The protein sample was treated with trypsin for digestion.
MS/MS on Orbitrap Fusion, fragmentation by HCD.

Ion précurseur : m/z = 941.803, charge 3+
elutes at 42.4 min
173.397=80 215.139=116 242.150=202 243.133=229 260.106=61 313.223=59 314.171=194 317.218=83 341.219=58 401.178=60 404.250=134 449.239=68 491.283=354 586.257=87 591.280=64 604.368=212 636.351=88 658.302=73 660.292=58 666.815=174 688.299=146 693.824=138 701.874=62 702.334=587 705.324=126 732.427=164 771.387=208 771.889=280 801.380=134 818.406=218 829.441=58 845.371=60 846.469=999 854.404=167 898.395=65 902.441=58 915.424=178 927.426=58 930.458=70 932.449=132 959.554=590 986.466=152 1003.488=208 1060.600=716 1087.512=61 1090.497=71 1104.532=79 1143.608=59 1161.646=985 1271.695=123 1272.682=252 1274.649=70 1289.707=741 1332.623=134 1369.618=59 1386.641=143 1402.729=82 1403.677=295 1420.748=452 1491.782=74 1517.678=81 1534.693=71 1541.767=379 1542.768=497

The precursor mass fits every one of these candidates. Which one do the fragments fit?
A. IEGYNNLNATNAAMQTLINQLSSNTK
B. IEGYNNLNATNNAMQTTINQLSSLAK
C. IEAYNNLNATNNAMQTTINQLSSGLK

C fits best. b and y ions with a match: 3 for A, 2 for B and 22 for C.

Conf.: near certain
Peaks accounted for: 317.218 y3, 404.250 y4, 491.283 y5, 604.368 y6, 732.427 y7, 846.469 y8, 959.554 y9, 1060.600 y10, 1161.646 y11, 1289.707 y12, 1420.748 y13, 1491.782 y14, 243.133 b2, 314.171 b3, 591.280 b5, 705.324 b6, 818.406 b7, 932.449 b8, 1003.488 b9, 1104.532 b10, 1332.623 b12, 1534.693 b14, 829.441 y8-NH3, 1271.695 y12-H2O, 1272.682 y12-NH3, 636.351 y12-H2O(2+), 1402.729 y13-H2O, 701.874 y13-H2O(2+), 902.441 y17-NH3(2+), 688.299 b6-NH3, 801.380 b7-NH3, 915.424 b8-NH3, 986.466 b9-NH3, 1087.512 b10-NH3, 1386.641 b13-NH3, 1517.678 b14-NH3, 215.139 a2, 242.150 internal QL, 260.106 internal MQ, 401.178 internal NATN